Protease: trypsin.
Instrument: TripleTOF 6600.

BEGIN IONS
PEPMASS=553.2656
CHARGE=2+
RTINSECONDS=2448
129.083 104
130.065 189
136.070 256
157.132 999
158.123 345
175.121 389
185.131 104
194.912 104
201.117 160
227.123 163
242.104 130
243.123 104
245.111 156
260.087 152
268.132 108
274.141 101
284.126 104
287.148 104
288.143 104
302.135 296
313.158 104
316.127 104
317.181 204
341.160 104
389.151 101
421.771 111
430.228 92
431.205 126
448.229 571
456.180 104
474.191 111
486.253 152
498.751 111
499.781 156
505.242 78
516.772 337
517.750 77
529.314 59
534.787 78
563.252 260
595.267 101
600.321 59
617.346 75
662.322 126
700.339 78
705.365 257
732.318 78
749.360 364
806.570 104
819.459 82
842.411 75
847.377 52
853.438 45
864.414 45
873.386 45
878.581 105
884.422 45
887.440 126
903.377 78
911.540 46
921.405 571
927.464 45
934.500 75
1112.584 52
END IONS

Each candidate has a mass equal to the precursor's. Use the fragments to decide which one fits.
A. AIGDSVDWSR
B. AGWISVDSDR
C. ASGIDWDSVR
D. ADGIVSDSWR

Answer: A
Tally of matched b and y ions: 8 for A, 2 for B, 3 for C and 5 for D.

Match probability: 0.99
Annotation: a2 = 157.132; y3 = 448.229; y8 = 921.405; y1 = 175.121; y6 = 749.360; internal DSV = 302.135; y4 = 563.252; internal GDS = 260.087; y3-17 = 431.205; y5 = 662.322; internal DSV-18 = 284.126; b2 = 185.131; y3-18 = 430.228; y6-17 = 732.318; y9^2 = 517.750